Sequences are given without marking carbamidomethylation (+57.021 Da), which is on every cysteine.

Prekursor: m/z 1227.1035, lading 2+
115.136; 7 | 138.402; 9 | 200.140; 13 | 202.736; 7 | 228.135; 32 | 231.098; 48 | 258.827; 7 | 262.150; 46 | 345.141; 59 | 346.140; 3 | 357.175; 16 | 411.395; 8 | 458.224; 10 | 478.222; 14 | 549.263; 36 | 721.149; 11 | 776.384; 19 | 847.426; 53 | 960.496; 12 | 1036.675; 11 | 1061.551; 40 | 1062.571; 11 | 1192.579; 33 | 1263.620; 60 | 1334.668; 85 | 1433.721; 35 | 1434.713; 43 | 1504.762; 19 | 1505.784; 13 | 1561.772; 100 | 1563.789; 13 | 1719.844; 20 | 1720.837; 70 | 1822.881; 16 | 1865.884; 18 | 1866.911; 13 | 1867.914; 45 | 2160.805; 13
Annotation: 200.140 (int. NL-CO), 228.135 (int. NL), 231.098 (b(2)), 262.150 (y(2)), 345.141 (b(3)), 357.175 (int. ENL), 458.224 (b(4)), 478.222 (y(4)), 549.263 (y(5)), 776.384 (y(7)), 847.426 (y(8)), 960.496 (y(9)), 1061.551 (y(10)), 1192.579 (y(11)), 1263.620 (y(12)), 1334.668 (y(13)), 1433.721 (y(14)), 1434.713 (y(14) 13C), 1504.762 (y(15)), 1561.772 (y(16)), 1719.844 (y(18)), 1866.911 (y(19))
Matches:
* TENLEFGTGAVAAMTLAQVASESR - near certain, 99%
PTMs: none | Theoretical neutral mass: 2452.1904 Da | Matched intensity: 75% | Bond coverage: 18 of 23 | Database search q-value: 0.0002 | Source protein: Lipoprotein (TPE_0459, S5ZSA3) | Protein positions: 211-234 | Residues the ladder does not order: T1-E2, G7-T8, Q18-V19, S21-E22, S23-R24

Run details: Conditions of this sample: organism: Treponema pedis; material: cell pellet. Protease for the digest: trypsin. The measurements were made on Q Exactive.